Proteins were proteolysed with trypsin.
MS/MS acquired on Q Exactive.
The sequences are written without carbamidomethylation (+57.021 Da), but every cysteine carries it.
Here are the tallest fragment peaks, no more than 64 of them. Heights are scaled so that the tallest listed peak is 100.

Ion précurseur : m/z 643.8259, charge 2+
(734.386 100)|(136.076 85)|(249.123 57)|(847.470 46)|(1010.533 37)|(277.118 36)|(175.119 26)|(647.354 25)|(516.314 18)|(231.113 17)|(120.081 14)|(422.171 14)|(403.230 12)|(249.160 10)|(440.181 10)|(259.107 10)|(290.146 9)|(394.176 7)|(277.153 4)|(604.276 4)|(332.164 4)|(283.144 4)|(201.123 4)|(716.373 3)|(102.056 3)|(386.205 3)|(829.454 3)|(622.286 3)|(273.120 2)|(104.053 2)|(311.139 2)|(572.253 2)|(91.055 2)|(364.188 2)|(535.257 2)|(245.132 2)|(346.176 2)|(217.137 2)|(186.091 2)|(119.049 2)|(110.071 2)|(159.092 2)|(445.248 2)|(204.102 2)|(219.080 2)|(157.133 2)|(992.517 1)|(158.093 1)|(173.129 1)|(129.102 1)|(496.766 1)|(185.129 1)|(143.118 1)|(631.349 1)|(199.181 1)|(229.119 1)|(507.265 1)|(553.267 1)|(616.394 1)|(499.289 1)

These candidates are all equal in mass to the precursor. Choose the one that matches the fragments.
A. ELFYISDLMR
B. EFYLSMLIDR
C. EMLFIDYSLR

B

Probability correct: 0.99
Identified fragments: 102.06: a1+, 104.05: M immonium, 120.08: F immonium, 136.08: Y immonium, 158.09: y1-NH3+, 173.13: int LS-CO, 175.12: y1+, 201.12: int LS, 217.14: int ML-CO, 219.08: int SM, 229.12: int ID, 245.13: int ML, 249.12: a2+, 249.16: int YL-CO, 259.11: b2-H2O+, 273.12: y2-NH3+, 277.12: b2+, 277.15: int YL, 283.14: int FY-CO, 290.15: y2+, 311.14: int FY, 332.16: int LSM, 346.18: int YLS-H2O, 364.19: int YLS, 386.21: y3-NH3+, 403.23: y3+, 422.17: b3-H2O+, 440.18: b3+, 445.25: int LSML, 496.77: y8-H2O++, 499.29: y4-NH3+, 516.31: y4+, 535.26: b4-H2O+, 553.27: b4+, 622.29: b5-H2O+, 647.35: y5+, 716.37: y6-H2O+, 734.39: y6+, 829.45: y7-H2O+, 847.47: y7+, 992.52: y8-H2O+, 1010.53: y8+